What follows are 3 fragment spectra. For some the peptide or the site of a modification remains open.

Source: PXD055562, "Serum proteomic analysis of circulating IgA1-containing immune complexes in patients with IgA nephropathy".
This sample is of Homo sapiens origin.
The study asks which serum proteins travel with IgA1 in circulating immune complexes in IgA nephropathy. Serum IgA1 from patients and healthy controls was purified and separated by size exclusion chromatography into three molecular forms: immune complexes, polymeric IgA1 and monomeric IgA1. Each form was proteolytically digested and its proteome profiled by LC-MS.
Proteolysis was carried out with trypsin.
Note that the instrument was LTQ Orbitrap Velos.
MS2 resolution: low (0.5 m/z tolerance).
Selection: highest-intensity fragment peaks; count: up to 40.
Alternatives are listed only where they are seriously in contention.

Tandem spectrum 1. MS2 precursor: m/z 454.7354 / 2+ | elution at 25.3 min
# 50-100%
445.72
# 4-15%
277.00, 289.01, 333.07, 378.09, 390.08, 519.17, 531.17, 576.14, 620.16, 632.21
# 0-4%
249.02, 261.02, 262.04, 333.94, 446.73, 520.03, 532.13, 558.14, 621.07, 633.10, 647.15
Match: LYGQWKN
Estimated probability: 0.80
Other candidates: none
Fragment ions: a2 at 249.02, y2 at 261.02, b2 at 277.00, p-H2O²⁺ at 445.72, y4-NH3 at 558.14, a5 at 620.16, y5 at 632.21, y5+i at 633.10

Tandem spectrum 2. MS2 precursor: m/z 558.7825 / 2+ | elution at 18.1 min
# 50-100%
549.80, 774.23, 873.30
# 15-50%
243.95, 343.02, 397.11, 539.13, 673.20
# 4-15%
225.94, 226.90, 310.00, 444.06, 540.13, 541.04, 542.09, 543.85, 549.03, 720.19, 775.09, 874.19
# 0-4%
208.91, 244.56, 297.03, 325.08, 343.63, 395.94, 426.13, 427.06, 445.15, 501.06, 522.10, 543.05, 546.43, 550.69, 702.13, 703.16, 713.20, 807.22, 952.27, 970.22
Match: DQVTLYSYK
Estimated probability: 0.99
Other candidates: none
Fragment ions: b2-H2O at 225.94, b2-NH3 at 226.90, b2 at 243.95, y2 at 310.00, b3-H2O at 325.08, b3 at 343.02, y3 at 397.11, b4-H2O at 426.13, b4 at 444.06, b4+i at 445.15, y8²⁺ at 501.06, b5-H2O at 539.13, p-H2O²⁺ at 549.80, y5 at 673.20, b6-H2O at 702.13, b6 at 720.19, y6 at 774.23, y6+i at 775.09, b7 at 807.22, y7 at 873.30, y7+i at 874.19, b8-H2O at 952.27, b8 at 970.22

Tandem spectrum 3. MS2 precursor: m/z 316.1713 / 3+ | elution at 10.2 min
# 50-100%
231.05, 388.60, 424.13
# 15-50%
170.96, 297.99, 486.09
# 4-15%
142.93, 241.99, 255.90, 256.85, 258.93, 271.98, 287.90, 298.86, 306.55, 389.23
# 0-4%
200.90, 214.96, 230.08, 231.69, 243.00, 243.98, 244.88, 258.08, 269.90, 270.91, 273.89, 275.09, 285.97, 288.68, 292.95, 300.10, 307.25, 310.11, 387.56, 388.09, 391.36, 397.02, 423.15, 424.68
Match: VAAEDWKK
Estimated probability: 0.90
Other candidates: none
Fragment ions: b2 at 170.96, y3²⁺ at 231.05, b3 at 241.99, y6²⁺ at 388.60, y7²⁺ at 424.13, b5 at 486.09